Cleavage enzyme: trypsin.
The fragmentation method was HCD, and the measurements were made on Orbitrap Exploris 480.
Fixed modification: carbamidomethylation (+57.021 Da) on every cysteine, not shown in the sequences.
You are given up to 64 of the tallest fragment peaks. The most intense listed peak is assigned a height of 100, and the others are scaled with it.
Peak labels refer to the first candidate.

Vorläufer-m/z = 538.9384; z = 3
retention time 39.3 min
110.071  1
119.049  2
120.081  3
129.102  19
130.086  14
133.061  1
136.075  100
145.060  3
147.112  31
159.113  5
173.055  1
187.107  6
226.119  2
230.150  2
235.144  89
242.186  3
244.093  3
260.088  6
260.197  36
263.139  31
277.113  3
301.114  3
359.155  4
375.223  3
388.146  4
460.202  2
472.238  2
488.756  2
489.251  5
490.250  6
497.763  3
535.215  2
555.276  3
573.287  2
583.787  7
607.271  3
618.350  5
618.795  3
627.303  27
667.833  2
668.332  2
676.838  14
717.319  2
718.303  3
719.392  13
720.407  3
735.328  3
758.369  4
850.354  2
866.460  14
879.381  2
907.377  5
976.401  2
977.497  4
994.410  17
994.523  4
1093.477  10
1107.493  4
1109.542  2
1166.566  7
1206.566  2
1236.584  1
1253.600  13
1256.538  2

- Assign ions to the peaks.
  147.11  y1 +K
260.20  y2 +I
375.22  y3 +D
490.25  y4 +D
618.35  y5 +K
719.39  y6 +T
866.46  y7 +F
994.52  y8 +Q
497.76  y8^2
1109.54  y9 +D
555.28  y9^2
1166.57  y10 +G
583.79  y10^2
1253.60  y11 +S
627.30  y11^2
676.84  y12^2 +V
758.37  y13^2 +Y
263.14  b2 +VY
129.10  y1-18
130.09  y1-17
242.19  y2-18
472.24  y4-18
977.50  y8-17
488.76  y8-18^2
489.25  y8-17^2
618.80  y11-17^2
667.83  y12-18^2
879.38  b8-17
235.14  a2
145.06  SG internal
159.11  VS-28 internal
173.06  GD internal
187.11  VS internal
230.15  TK internal
244.09  DQ internal
260.09  SGD internal
301.11  GDQ internal
359.16  KDD internal
388.15  SGDQ internal
460.20  TKDD internal
120.08  imm. F
136.08  imm. Y
668.33  y12-18^2 M+1

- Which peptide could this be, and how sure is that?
  VYVSGDQFTKDDIK (confident, 99%)

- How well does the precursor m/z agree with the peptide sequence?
  Against the calculated m/z of 538.9385, the error is -0.2 ppm.

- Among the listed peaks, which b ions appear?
  b2.

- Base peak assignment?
  m/z: 136.075 | Ion: imm. Y | Description: the immonium ion of tyrosine